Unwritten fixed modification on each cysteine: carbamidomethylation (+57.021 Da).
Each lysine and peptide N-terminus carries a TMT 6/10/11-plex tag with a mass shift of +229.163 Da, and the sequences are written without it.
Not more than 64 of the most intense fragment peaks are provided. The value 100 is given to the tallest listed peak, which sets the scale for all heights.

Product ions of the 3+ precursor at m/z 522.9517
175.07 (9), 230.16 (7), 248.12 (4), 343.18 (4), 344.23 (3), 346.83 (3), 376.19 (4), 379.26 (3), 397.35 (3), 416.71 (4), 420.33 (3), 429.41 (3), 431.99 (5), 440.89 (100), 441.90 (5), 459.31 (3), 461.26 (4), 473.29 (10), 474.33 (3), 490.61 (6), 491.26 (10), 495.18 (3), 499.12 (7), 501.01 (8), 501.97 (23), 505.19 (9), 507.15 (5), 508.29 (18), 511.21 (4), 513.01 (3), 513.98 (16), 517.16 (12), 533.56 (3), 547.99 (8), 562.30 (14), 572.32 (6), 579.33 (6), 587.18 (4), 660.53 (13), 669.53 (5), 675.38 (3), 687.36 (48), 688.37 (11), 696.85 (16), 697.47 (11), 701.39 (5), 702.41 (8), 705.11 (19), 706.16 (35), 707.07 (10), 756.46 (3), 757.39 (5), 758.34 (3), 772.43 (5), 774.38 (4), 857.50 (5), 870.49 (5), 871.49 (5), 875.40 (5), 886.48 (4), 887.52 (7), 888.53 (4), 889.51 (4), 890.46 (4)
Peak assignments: 175.07 -> y1; 579.33 -> y4; 346.83 -> y5 2+; 397.35 -> y6 2+; 440.89 -> y7 2+; 547.99 -> y9 2+; 473.29 -> b2; 572.32 -> b3; 687.36 -> b4; 774.38 -> b5; 875.40 -> b6; 696.85 -> b10 2+; 562.30 -> y4-NH3; 517.16 -> precursor-H2O 3+; 474.33 -> b2 isotope; 688.37 -> b4 isotope
Interpretation: NEVDSTLTFRR
Assignment confidence: confident
Calculated mass: 1565.8365 Da
Precursor error: -2.0 ppm
Intensity explained: 43%
Backbone bonds with an ion: 7 of 10
Neutral mass: 1565.833 Da

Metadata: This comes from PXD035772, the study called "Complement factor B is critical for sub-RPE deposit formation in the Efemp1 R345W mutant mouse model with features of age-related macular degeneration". Organism: Mus musculus. The sample was digested using trypsin. Tandem mass spectra were obtained on Orbitrap Fusion Lumos by means of CID fragmentation. Low-resolution MS/MS; allow 0.5 m/z on fragment masses.